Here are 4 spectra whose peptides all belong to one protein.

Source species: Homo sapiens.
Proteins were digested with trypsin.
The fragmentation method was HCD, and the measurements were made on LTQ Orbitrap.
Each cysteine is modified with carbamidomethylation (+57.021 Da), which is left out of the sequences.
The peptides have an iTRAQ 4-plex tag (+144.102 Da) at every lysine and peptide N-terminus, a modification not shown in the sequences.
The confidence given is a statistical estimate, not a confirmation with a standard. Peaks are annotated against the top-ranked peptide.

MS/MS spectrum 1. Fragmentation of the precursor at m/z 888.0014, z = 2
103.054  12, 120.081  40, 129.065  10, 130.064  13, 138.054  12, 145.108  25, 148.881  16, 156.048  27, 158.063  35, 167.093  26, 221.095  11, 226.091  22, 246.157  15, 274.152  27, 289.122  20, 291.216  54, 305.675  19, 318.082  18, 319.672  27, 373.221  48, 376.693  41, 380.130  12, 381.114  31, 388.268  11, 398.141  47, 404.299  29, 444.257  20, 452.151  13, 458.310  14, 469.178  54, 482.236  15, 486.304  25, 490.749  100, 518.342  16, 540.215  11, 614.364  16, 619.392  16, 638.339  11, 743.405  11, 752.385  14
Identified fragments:
291.216	y1
404.299	y2
518.342	y3
619.392	y4
274.152	b1
373.221	b2
486.304	b3
614.364	b4
743.405	b5
246.157	a1
458.310	a3
145.108	cleaved tag
Candidates:
1. EVIQEWNLTNIK (confidence 0.99)

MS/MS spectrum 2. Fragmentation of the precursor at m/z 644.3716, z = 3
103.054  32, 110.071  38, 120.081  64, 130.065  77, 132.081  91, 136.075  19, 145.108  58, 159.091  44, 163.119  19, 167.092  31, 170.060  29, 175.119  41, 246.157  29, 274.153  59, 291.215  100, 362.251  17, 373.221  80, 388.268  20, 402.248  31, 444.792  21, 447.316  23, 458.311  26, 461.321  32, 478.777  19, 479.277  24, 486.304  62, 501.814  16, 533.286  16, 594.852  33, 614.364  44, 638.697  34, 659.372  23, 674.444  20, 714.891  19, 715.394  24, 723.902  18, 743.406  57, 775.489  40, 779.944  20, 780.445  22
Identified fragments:
175.119	y1
447.316	y2
674.444	y4
775.489	y5
444.792	y6^2
501.814	y7^2
594.852	y8^2
659.372	y9^2
779.944	y11^2
274.153	b1
373.221	b2
486.304	b3
614.364	b4
743.406	b5
714.891	y10-17^2
246.157	a1
458.311	a3
638.697	parent-17^3
159.091	imm(W)
145.108	cleaved tag
715.394	y10-17^2+i
780.445	y11^2+i
Candidates:
1. EVIQEWNLTNIKR (confidence 0.99)

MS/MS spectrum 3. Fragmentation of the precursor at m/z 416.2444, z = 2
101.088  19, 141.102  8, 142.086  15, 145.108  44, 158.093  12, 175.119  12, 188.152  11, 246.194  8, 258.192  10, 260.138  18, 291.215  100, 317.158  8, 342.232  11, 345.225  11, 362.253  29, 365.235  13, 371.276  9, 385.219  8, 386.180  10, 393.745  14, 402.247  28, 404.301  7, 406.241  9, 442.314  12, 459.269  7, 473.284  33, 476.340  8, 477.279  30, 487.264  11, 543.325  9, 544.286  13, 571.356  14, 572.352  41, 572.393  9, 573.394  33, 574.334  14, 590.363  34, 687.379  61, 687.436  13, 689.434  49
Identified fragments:
175.119	y1
345.225	y3
402.247	y4
473.284	y5
572.352	y6
260.138	b1
487.264	b4
544.286	b5
158.093	y1-17
385.219	y4-17
459.269	a4
145.108	cleaved tag
Candidates:
1. DVAGGLR (confidence 0.99)

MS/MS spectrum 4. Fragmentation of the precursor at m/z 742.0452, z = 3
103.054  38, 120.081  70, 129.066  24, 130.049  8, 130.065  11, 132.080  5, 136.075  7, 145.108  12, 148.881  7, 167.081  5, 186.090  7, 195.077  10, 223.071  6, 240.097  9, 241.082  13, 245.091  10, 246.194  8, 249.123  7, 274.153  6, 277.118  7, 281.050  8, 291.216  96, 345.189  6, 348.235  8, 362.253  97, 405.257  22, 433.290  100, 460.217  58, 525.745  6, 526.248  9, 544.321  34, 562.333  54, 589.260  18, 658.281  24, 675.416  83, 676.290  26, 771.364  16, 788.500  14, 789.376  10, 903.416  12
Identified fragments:
291.216	y1
362.253	y2
433.290	y3
562.333	y4
675.416	y5
788.500	y6
274.153	b1
345.189	b2
460.217	b3
589.260	b4
676.290	b5
789.376	b6
903.416	b7
544.321	y4-18
658.281	b5-18
771.364	b6-18
249.123	internal-FE-28
277.118	internal-FE
120.081	imm(F)
145.108	cleaved tag
Candidates:
1. EADESLNFEEQILEAAK (confidence 0.99)

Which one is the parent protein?
Talin-1 (TLN1, Q9Y490).